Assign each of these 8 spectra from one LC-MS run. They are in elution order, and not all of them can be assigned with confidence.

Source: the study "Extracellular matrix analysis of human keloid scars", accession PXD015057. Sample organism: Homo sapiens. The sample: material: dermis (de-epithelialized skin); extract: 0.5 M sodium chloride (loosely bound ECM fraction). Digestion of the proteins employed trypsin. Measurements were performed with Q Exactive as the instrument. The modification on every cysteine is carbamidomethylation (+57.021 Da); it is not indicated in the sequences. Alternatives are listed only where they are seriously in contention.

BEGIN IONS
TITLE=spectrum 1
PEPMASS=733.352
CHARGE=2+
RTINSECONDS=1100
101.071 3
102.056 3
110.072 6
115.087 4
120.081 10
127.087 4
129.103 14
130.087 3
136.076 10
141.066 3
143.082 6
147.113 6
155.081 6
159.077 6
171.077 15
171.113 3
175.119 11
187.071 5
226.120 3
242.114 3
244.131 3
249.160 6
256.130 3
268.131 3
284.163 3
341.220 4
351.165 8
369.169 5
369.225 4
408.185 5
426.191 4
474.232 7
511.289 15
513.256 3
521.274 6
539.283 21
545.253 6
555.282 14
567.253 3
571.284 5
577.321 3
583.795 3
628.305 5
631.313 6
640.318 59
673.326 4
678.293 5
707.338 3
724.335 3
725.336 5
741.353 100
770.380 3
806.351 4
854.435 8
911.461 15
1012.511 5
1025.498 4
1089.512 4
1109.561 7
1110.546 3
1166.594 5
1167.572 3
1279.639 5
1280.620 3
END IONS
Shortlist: no reliable match

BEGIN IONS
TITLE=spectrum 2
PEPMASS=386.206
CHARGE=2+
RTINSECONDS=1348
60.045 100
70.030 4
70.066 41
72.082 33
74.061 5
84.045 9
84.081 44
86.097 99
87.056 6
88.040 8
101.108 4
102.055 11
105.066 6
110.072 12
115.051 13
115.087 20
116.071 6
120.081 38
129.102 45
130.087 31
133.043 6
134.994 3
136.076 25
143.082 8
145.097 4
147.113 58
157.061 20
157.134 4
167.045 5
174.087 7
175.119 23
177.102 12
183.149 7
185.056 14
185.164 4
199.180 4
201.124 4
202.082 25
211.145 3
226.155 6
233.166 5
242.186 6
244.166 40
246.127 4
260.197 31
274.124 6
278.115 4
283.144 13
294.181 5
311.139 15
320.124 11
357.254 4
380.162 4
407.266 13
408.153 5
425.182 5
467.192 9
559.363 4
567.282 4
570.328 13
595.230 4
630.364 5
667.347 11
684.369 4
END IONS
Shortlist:
#1 SGGLGQPR: very low
Explained peaks: 175.119 = y1, 570.328 = y5, 684.369 = y7, 202.082 = b3, 667.347 = y7-NH3, 60.045 = a1, 174.087 = a3, 70.066 = immonium P, 84.045 = immonium Q-NH3, 86.097 = immonium L/I

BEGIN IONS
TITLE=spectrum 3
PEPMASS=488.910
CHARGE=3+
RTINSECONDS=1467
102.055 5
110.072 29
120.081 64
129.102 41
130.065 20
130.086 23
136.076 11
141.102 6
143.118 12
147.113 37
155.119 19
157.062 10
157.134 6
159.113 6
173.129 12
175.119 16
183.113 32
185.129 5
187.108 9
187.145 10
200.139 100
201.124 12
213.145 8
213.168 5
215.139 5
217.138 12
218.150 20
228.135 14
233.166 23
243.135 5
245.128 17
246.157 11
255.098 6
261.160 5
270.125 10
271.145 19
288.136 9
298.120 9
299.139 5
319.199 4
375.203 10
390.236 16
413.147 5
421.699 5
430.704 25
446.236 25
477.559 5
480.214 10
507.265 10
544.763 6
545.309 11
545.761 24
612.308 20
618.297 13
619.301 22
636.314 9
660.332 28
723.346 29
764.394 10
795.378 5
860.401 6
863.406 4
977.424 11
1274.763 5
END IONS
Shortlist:
#1 NLLTMGVDIDM[Oxidation]AR: very low
#2 NLLTM[Oxidation]GVDIDMAR: very low
Explained peaks, assuming the first: 175.119 = y1, 246.157 = y2, 619.301 = y11++, 228.135 = b2, 612.308 = b6-H2O, 200.139 = a2

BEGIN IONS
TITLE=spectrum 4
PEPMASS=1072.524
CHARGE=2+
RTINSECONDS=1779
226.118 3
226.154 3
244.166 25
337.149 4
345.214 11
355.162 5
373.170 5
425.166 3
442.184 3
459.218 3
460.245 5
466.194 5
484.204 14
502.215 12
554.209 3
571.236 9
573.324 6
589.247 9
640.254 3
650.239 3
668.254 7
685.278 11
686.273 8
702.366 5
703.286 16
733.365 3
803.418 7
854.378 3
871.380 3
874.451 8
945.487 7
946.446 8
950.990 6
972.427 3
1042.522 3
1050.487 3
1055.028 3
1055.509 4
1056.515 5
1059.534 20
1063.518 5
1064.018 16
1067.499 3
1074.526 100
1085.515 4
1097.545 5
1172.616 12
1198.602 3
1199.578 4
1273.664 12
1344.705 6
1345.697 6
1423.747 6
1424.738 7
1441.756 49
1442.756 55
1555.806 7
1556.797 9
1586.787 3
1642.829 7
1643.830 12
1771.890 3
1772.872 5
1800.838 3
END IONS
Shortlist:
#1 EDKESNPATINAATELDTPK: very high
Explained peaks: 244.166 = y2, 345.214 = y3, 460.245 = y4, 573.324 = y5, 702.366 = y6, 803.418 = y7, 874.451 = y8, 945.487 = y9, 1059.534 = y10, 1172.616 = y11, 1273.664 = y12, 1344.705 = y13, 1441.756 = y14, 1555.806 = y15, 1642.829 = y16, 1771.890 = y17, 373.170 = b3, 502.215 = b4, 589.247 = b5, 703.286 = b6, 871.380 = b8, 972.427 = b9, 1085.515 = b10, 226.154 = y2-H2O, 1423.747 = y14-H2O, 1424.738 = y14-NH3, 355.162 = b3-H2O, 484.204 = b4-H2O, 571.236 = b5-H2O, 685.278 = b6-H2O, 1067.499 = b10-H2O, 1063.518 = precursor-H2O++, 1064.018 = precursor-NH3++, 459.218 = internal-KESN, 1345.697 = y13 13C, 1442.756 = y14 13C, 1556.797 = y15 13C, 1643.830 = y16 13C

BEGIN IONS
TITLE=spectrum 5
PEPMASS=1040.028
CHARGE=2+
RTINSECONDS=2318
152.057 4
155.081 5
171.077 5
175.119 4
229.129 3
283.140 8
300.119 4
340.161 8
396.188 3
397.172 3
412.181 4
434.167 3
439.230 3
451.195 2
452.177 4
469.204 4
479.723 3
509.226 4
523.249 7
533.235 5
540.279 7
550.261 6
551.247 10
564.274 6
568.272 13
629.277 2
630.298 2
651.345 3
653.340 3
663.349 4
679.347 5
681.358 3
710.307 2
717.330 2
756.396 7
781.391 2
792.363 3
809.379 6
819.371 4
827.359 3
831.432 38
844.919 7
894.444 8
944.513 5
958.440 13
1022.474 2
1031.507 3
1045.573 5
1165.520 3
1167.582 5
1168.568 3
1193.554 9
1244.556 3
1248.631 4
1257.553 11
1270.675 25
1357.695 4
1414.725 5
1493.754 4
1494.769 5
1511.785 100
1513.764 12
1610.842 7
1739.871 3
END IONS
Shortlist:
#1 GPGQEVPGSPQTLPGISSSQR: very high
Explained peaks: 175.119 = y1, 564.274 = y5, 831.432 = y8, 944.513 = y9, 1045.573 = y10, 1270.675 = y12, 1357.695 = y13, 679.347 = y13++, 1414.725 = y14, 1511.785 = y15, 756.396 = y15++, 1610.842 = y16, 1739.871 = y17, 155.081 = b2, 340.161 = b4, 469.204 = b5, 568.272 = b6, 809.379 = b9, 1248.631 = b13, 1493.754 = y15-H2O, 1494.769 = y15-NH3, 451.195 = b5-H2O, 452.177 = b5-NH3, 550.261 = b6-H2O, 551.247 = b6-NH3, 792.363 = b9-NH3, 540.279 = a6, 1031.507 = precursor-NH3++, 283.140 = internal-PGQ, 412.181 = internal-PGQE

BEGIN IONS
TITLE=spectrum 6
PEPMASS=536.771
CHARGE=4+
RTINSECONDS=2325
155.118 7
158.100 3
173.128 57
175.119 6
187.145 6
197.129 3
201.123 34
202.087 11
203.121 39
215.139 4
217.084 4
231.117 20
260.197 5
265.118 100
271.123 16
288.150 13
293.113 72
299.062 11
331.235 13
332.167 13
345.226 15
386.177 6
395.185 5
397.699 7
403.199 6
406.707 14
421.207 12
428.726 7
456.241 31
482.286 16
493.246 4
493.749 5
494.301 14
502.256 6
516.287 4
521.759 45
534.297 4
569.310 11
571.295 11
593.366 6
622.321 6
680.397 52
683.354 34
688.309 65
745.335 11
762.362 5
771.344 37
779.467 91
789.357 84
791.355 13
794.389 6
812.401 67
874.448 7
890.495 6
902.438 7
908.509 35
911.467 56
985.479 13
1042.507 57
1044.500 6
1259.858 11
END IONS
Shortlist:
#1 MRPSTDTITVMVENSHGLR: very high
Explained peaks: 175.119 = y1, 345.226 = y3, 482.286 = y4, 569.310 = y5, 683.354 = y6, 812.401 = y7, 406.707 = y7++, 911.467 = y8, 456.241 = y8++, 1042.507 = y9, 521.759 = y9++, 571.295 = y10++, 288.150 = b2, 688.309 = b6, 789.357 = b7, 395.185 = b7++, 902.438 = b8, 502.256 = b9++, 985.479 = b18++, 794.389 = y7-H2O, 397.699 = y7-H2O++, 271.123 = b2-NH3, 771.344 = b7-H2O, 386.177 = b7-H2O++, 493.246 = b9-H2O++, 874.448 = a8, 173.128 = internal-TV-CO, 187.145 = internal-TI-CO, 197.129 = internal-TI-H2O, 201.123 = internal-TV, 203.121 = internal-VM-CO, 215.139 = internal-TI, 217.084 = internal-TD, 231.117 = internal-VM, 332.167 = internal-TVM, 493.749 = b9-H2O++ 13C
Probably co-isolated: YEVSVYALK/2 at m/z 536.29, with 260.197 = y2, 293.113 = b2, 331.235 = y3, 494.301 = y4, 593.366 = y5, 680.397 = y6, 779.467 = y7, 908.509 = y8

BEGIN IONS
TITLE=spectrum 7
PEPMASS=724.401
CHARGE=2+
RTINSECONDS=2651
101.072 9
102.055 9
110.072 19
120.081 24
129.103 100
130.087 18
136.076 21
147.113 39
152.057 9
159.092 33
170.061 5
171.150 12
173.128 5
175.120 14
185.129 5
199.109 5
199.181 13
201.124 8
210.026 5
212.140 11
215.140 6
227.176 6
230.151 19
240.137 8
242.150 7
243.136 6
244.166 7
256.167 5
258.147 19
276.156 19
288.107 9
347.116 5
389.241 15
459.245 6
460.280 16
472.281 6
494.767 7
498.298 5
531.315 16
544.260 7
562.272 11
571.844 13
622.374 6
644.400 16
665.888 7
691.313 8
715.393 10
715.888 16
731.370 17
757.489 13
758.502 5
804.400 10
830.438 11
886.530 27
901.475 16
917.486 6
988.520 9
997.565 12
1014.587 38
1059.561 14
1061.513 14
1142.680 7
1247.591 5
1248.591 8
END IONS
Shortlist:
#1 KRIM[Oxidation]VLDCQLR: low
#2 RFTPESLVEIEK: very low
Explained peaks, assuming the first: 175.120 = y1, 691.313 = y5, 804.400 = y6, 644.400 = b5, 757.489 = b6, 715.393 = precursor-H2O++, 715.888 = precursor-NH3++, 101.072 = immonium Q

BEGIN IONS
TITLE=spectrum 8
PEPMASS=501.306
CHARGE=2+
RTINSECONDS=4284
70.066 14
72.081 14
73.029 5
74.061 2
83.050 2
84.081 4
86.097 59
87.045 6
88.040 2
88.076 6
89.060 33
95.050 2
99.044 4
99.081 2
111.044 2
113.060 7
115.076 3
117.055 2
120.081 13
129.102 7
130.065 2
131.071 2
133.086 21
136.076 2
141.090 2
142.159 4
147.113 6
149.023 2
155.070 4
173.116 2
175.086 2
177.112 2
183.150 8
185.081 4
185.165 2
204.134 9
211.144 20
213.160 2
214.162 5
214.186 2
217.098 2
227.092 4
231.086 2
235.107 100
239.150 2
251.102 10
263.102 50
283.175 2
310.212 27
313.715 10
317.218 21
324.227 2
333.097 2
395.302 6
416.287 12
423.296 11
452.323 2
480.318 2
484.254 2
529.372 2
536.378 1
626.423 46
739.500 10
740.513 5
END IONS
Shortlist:
#1 DFLPLVLGK: very high
Explained peaks: 147.113 = y1, 204.134 = y2, 317.218 = y3, 416.287 = y4, 529.372 = y5, 626.423 = y6, 313.715 = y6++, 263.102 = b2, 129.102 = y1-H2O, 88.040 = a1, 235.107 = a2, 183.150 = internal-LP-CO, 185.165 = internal-LV-CO, 211.144 = internal-LP, 213.160 = internal-LV, 310.212 = internal-PLV, 324.227 = internal-LPL, 423.296 = internal-LPLV, 480.318 = internal-PLVLG, 70.066 = immonium P, 72.081 = immonium V, 84.081 = immonium K-NH3, 86.097 = immonium L/I, 120.081 = immonium F